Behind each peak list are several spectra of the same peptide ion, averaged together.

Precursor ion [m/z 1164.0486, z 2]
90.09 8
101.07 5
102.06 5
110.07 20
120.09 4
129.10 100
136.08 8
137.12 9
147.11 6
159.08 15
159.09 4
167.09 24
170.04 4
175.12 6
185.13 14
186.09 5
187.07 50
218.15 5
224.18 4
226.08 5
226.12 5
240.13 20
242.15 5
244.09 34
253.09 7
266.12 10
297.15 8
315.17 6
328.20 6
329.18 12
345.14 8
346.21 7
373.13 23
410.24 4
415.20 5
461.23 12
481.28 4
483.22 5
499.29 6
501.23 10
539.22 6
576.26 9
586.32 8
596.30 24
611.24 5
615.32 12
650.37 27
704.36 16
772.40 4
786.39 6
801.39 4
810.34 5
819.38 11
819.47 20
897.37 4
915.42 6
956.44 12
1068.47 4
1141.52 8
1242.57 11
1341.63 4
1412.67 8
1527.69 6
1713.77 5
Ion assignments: y1+ +K = 147.11, y2+ +A = 218.15, y3+ +Q = 346.21, y4+ +D = 461.23, y5+ +D = 576.26, y6+ +K = 704.36, y7+ +D = 819.38, y8+ +H = 956.44, y10+ +GQ = 1141.52, y11+ +T = 1242.57, y12+ +V = 1341.63, y13+ +A = 1412.67, y14+ +D = 1527.69, y15+ +W = 1713.77, b2+ +DA = 187.07, b3+ +G = 244.09, b4+ +E = 373.13, b5+ +K = 501.23, b8+ +LWD = 915.42, y1-H2O+ = 129.10, y3-H2O+ = 328.20, y3-NH3+ = 329.18, b3-H2O+ = 226.08, b5-H2O+ = 483.22, b6-H2O+ = 596.30, a2+ = 159.08, a4+ = 345.14, int. GQ = 186.09, int. HD = 253.09, int. QH = 266.12, int. GEK-H2O = 297.15, int. GEK = 315.17, int. LWD = 415.20, imm(Q) = 101.07, imm(E) = 102.06, imm(H) = 110.07, imm(W) = 159.09
Candidate: DAGEKLWDAVTGQHDKDDQAK [99%]
Molecular formula: C98H151N29O37; Calculated mass: 2326.0826 Da; Matched intensity: 68%; From protein: Potassium binding protein Kbp (kbp, P0ADE6); Species: Escherichia coli

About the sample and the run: This sample is of Escherichia coli origin. The data were collected using HCD fragmentation.